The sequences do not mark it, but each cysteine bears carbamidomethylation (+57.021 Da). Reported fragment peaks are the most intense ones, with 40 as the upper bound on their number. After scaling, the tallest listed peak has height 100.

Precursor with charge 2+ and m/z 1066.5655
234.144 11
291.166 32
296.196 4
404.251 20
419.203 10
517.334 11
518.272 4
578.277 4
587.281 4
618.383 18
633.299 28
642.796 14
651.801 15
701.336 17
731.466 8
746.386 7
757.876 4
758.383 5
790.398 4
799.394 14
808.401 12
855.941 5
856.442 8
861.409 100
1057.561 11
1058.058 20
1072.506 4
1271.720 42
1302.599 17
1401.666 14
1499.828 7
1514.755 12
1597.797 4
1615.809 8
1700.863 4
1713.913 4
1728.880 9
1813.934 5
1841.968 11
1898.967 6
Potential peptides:
#1 RFDVDLDPNTEVITLIGSK: high, 99%
Molecular formula: C94H154N24O32
Share of listed intensity explained: 96%
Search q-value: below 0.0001
From protein: LL-diaminopimelate aminotransferase (dapL, O66630)
Taxon: Aquifex aeolicus
Peak annotations: 234.144 (y2), 291.166 (y3), 404.251 (y4), 419.203 (b3), 517.334 (y5), 518.272 (b4), 578.277 (b10-H2O++), 587.281 (b10++), 618.383 (y6), 633.299 (b5), 642.796 (b11-H2O++), 651.801 (b11++), 701.336 (b12++), 731.466 (y7), 746.386 (b6), 757.876 (b13++), 758.383 (b13++ 13C), 799.394 (b14-H2O++), 808.401 (b14++), 855.941 (b15-H2O++), 856.442 (b15-H2O++ 13C), 861.409 (b7), 1057.561 (parent-H2O++), 1058.058 (parent-NH3++), 1072.506 (b9), 1271.720 (y12), 1302.599 (b11), 1401.666 (b12), 1499.828 (y14), 1514.755 (b13), 1597.797 (b14-H2O), 1615.809 (b14), 1713.913 (y16), 1728.880 (b15), 1841.968 (b16)

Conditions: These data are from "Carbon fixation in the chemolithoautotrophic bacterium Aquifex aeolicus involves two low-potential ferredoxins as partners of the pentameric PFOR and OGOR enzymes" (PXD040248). Organism(s): Aquifex aeolicus. Experimental condition: strain: VF5; material: cells; medium: SME mineral medium with H2/CO2 and thiosulfate; time: late exponential phase; extract: soluble fraction. Enzyme: trypsin. Acquired on Q Exactive with HCD.